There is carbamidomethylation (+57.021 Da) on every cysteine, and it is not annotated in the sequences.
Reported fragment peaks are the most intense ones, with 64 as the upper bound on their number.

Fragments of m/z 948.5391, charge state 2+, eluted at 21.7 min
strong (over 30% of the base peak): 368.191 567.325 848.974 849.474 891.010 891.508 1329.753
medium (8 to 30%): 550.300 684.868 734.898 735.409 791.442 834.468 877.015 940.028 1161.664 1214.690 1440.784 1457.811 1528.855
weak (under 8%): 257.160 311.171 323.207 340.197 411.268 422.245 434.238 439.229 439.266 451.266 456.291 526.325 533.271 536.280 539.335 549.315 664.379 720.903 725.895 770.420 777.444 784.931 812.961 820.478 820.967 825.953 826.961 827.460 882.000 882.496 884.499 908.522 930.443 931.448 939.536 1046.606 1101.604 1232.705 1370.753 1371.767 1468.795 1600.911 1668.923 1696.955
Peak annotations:
m/z 1329.753: y13
m/z 891.508: b18++ iso1
m/z 891.010: b18++
m/z 849.474: y17++ iso1
m/z 368.191: internal PAAQ
m/z 848.974: y17++
m/z 567.325: b6
m/z 791.442: y16-H2O++
m/z 1161.664: y11
m/z 834.468: b17++
m/z 735.409: b8
m/z 550.300: b6-NH3
m/z 1457.811: y14
m/z 940.028: precursor-NH3++
m/z 1214.690: y12-H2O
m/z 1528.855: y15
m/z 1440.784: y14-NH3
m/z 884.499: y18++
m/z 1696.955: y17
m/z 439.266: b5
m/z 539.335: a6
m/z 1232.705: y12
m/z 536.280: internal PAAQPA
m/z 882.496: b18-NH3++
m/z 549.315: b6-H2O
m/z 311.171: internal APAA
m/z 526.325: y5
m/z 1371.767: b14 iso1
m/z 1370.753: b14
m/z 939.536: precursor-H2O++
m/z 422.245: b5-NH3
m/z 720.903: y14-NH3++
m/z 784.931: b16++
m/z 1046.606: y10-H2O
m/z 825.953: b17-NH3++
m/z 908.522: y8
m/z 664.379: b7
m/z 882.000: b18-H2O++
m/z 725.895: b15-NH3++
Interpretation: KAPAAQPAPGVRPEPTVLP
Certainty: almost certain, 99%
Modifications: none | Molecular formula: C86H142N24O24 | Matched intensity: 85% | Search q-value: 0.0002 | Source protein: Acetyltransferase component of pyruvate dehydrogenase complex (pdhC, Q1D8Y6) | Termini: one end was not made by the enzyme

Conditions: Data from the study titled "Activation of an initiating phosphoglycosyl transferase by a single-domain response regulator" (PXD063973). The material is from Myxococcus xanthus DK 1622. The sample: strain: DK1622 background; material: cells. The peptides come from proteins digested with trypsin. Run on Orbitrap Exploris 480, fragmented with HCD.